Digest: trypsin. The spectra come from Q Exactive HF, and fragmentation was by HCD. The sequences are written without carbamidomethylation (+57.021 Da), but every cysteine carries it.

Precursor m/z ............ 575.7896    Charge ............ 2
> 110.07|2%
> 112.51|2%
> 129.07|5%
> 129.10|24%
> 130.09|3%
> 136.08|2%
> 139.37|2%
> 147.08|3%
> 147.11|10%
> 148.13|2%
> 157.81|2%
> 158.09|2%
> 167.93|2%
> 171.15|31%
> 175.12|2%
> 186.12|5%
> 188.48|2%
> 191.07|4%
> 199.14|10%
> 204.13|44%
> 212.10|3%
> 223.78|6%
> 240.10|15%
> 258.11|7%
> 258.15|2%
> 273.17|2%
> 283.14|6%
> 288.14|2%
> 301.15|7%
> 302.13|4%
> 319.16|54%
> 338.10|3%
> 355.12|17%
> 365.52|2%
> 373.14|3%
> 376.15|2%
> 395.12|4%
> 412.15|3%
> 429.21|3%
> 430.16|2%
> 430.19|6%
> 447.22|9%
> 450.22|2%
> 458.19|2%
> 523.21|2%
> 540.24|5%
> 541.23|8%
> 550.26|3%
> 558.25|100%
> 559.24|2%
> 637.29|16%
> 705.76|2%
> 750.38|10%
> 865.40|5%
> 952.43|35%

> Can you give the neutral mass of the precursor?
The calculation (m/z − 1.00728) × 2 returns 1149.565 Da.

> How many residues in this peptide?
Length: 11 residues.

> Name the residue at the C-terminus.
R, arginine.

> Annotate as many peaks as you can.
{"y_1": 175.12, "y_5": 550.26, "y_6": 637.29, "y_7": 750.38, "y_8": 865.40, "y_9": 952.43, "b_2": 199.14, "y_1-NH3": 158.09, "a_2": 171.15, "internal-VSD": 302.13, "internal-SSNS": 376.15}

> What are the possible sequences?
VVSDISSNSSR
Probability: 99%

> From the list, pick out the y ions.
y1, y5, y6, y7, y8 and y9.

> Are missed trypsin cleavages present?
None.

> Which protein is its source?
Chlorophyll a-b binding protein CP29.2, chloroplastic (LHCB4.2, Q9XF88, Arabidopsis thaliana), residues 18 to 28 (not unique: other genes encoding it, 1).

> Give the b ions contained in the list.
b2.